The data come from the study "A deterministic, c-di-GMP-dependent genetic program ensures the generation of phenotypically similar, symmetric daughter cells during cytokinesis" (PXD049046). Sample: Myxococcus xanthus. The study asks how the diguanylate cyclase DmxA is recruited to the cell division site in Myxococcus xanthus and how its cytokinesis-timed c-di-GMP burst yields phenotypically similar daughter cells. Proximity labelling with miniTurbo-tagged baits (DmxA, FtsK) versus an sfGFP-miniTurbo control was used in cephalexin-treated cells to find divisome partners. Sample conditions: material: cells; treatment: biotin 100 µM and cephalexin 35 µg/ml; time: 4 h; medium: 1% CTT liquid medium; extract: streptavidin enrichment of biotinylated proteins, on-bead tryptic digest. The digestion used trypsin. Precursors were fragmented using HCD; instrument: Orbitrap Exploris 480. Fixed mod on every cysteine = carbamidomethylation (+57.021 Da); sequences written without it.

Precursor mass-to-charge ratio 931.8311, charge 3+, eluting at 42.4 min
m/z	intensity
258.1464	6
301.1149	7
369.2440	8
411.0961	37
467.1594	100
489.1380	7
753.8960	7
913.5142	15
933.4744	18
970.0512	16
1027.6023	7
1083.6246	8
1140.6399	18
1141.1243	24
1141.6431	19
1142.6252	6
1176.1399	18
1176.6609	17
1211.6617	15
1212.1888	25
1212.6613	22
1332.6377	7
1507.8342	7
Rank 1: ADGGAAANNLLMQFQADVLGVPLVRPR
Assignment confidence: 0.90
Formula: C122H201N37O36S; Monoisotopic mass: 2792.4756 Da; Mass error: -1.5 ppm; Cleavages seen: 8 of 26; Organism: Myxococcus xanthus
Peak assignments:
mz,ion
301.1149,b4
369.2440,y6²⁺
913.5142,y16²⁺
970.0512,y17²⁺
1083.6246,y19²⁺
1140.6399,y20²⁺
1176.1399,y21²⁺
1211.6617,y22²⁺